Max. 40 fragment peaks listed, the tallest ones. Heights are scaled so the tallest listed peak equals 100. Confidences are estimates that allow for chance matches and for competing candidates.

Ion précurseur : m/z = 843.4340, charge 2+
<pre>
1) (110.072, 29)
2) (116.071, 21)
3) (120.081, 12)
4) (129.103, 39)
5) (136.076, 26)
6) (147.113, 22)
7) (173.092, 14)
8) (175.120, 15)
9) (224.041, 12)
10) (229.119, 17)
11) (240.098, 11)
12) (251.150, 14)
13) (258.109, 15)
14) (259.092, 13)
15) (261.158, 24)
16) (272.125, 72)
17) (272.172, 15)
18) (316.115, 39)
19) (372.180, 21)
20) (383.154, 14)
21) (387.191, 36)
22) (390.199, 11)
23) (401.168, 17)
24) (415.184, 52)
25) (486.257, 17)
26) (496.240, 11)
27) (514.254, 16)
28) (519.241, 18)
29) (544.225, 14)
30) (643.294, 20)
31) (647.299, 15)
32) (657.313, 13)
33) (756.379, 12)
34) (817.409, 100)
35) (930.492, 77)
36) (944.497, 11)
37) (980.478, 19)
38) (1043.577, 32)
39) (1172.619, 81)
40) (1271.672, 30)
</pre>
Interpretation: none found
Measured neutral mass: 1684.853 Da

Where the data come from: The sample derives from Bacillus subtilis subsp. subtilis str. 168. Sample details: strain: 168. Proteins were proteolysed with trypsin. The instrument was Q Exactive.